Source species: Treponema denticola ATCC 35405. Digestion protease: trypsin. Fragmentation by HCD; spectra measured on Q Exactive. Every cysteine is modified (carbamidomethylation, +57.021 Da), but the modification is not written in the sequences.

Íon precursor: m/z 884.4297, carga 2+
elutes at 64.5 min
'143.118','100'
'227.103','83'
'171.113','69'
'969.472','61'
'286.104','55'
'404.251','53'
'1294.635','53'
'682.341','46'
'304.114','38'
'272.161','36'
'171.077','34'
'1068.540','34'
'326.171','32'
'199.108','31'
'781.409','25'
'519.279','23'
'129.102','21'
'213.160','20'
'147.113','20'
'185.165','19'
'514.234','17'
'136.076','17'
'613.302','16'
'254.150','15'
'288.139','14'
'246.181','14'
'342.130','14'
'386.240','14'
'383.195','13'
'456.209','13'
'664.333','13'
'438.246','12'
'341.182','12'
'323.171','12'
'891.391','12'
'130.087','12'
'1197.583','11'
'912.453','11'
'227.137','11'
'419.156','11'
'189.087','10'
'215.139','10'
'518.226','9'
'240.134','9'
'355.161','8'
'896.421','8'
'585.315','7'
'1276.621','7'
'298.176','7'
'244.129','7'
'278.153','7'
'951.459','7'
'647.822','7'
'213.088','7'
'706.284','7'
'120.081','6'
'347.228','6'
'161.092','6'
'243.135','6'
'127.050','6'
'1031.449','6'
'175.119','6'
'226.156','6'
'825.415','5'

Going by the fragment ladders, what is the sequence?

The 2+ precursor at m/z 884.4297 corresponds to a neutral mass of 1766.845 Da.

y ladder from the C-terminus, baseline water + proton = 19.018:
y1 147.113: +128.095 = K
y2 246.181: +99.068 = V
y3 347.228: +101.047 = T
y4 404.251: +57.023 = G
y5 519.279: +115.028 = D
y6 682.341: +163.062 = Y
y7 781.409: +99.068 = V
y8 912.453: +131.044 = M
y9 969.472: +57.019 = G
y10 1068.540: +99.068 = V
y11 1197.583: +129.043 = E
y12 1294.635: +97.052 = P
MH+ - last y ion: 473.22 = residues left unassigned

b ions: N-terminus first, starting mass one proton (1.007):
b2 171.113: +170.106 = possibly A + V, or G + L/I (order not shown)
b3 272.161: +101.048 = T

From b 272.161, y 1294.635 and the neutral mass: 202.06 = possibly A + M, or D + S (order not shown)

From these steps alone: [gap 170.106]T[gap 202.06]PEVGMVYDGTVK.

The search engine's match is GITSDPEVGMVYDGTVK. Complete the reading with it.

Gap 170.106 -> GI (170.106)
Gap 202.06 -> SD (202.059)
Calculated mass 1766.840 Da; observed 1766.845 Da.

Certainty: confident, 99%
Explained peaks: 129.10: y1-H2O, 130.09: y1-NH3, 136.08: Y immonium, 143.12: a2, 147.11: y1, 161.09: internal-TS-CO, 171.08: internal-TS-H2O, 171.11: b2, 189.09: internal-TS, 199.11: internal-PE-CO, 213.09: internal-DP, 215.14: internal-IT, 227.10: internal-PE, 246.18: y2, 254.15: b3-H2O, 272.16: b3, 286.10: internal-TSD-H2O, 288.14: internal-VGM, 304.11: internal-TSD, 326.17: internal-PEV, 341.18: b4-H2O, 342.13: internal-DPE, 347.23: y3, 383.20: internal-PEVG, 386.24: y4-H2O, 404.25: y4, 456.21: b5-H2O, 514.23: internal-PEVGM, 519.28: y5, 613.30: internal-PEVGMV, 647.82: y12(2+), 664.33: y6-H2O, 682.34: y6, 781.41: y7, 912.45: y8, 951.46: y9-H2O, 969.47: y9, 1068.54: y10, 1197.58: y11, 1276.62: y12-H2O, 1294.64: y12